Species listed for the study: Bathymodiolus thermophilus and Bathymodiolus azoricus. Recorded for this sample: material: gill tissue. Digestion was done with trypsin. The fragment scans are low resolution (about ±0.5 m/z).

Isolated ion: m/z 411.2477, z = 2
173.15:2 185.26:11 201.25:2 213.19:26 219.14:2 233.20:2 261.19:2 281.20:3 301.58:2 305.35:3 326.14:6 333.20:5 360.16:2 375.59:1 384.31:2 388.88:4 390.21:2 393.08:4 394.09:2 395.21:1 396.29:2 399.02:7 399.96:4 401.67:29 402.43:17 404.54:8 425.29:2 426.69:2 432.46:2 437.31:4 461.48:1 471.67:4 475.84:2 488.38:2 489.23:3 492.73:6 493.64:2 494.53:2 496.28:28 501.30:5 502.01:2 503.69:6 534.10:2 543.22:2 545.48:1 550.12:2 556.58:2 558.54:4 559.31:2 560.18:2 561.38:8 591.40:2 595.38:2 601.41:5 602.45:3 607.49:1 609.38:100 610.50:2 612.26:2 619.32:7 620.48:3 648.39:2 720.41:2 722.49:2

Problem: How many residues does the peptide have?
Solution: 7 residues.

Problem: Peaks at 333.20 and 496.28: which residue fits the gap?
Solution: A difference of 163.08 is observed; it matches tyrosine (Y), residue mass 163.06.

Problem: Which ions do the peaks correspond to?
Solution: 333.20 -> y3, 496.28 -> y4, 609.38 -> y5, 213.19 -> b2, 489.23 -> b4, 185.26 -> a2, 610.50 -> y5+i

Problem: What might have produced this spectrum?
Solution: VLLYTGR
P(correct): 0.85
Competing matches: other [0.15]

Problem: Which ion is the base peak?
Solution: m/z 609.38 represents y5, namely the last 5 residues (LYTGR), charge 1+.

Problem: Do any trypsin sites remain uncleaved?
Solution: No, none.

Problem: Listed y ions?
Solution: y3, y4 and y5.